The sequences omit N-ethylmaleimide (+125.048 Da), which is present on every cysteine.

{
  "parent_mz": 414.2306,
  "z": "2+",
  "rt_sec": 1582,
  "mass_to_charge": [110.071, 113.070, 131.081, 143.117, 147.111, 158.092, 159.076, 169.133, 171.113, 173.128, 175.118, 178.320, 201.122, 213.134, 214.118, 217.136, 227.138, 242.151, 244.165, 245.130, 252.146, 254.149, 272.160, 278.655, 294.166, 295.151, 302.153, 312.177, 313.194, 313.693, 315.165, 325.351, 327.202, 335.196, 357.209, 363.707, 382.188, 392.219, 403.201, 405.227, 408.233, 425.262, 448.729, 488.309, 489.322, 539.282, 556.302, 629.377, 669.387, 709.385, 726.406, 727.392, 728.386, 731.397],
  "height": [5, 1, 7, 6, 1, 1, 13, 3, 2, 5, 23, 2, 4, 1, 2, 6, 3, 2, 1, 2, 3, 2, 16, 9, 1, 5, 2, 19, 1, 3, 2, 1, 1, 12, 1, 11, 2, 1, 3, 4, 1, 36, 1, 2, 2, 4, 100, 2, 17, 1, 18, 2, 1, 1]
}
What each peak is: 175.12 -> y1 +R, 312.18 -> y2 +H, 425.26 -> y3 +I, 556.30 -> y4 +M, 278.66 -> y4^2, 669.39 -> y5 +I, 335.20 -> y5^2, 726.41 -> y6 +G, 363.71 -> y6^2, 159.08 -> b2 +TG, 272.16 -> b3 +I, 403.20 -> b4 +M, 158.09 -> y1-NH3, 294.17 -> y2-H2O, 295.15 -> y2-NH3, 408.23 -> y3-NH3, 709.39 -> y6-NH3, 254.15 -> b3-H2O, 131.08 -> a2, 244.17 -> a3, 405.23 -> p-H2O^2, 143.12 -> GI-CO internal, 171.11 -> GI internal, 217.14 -> IM-CO internal, 245.13 -> IM internal, 302.15 -> GIM internal, 382.19 -> MIH internal, 110.07 -> H immonium
Candidate: TGIMIHR (confidence 99%)
Mods: none
Calculated monoisotopic mass: 826.4483 Da
Precursor mass error: -2.0 ppm
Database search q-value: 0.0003

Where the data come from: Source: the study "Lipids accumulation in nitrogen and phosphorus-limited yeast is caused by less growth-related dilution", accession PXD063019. The study's record names Yarrowia lipolytica and Rhodotorula toruloides. Conditions of this sample: strain: IFO0880; material: cells; method: label-free data-dependent acquisition, Orbitrap Fusion Lumos. The sample was digested using trypsin. Fragmentation | HCD.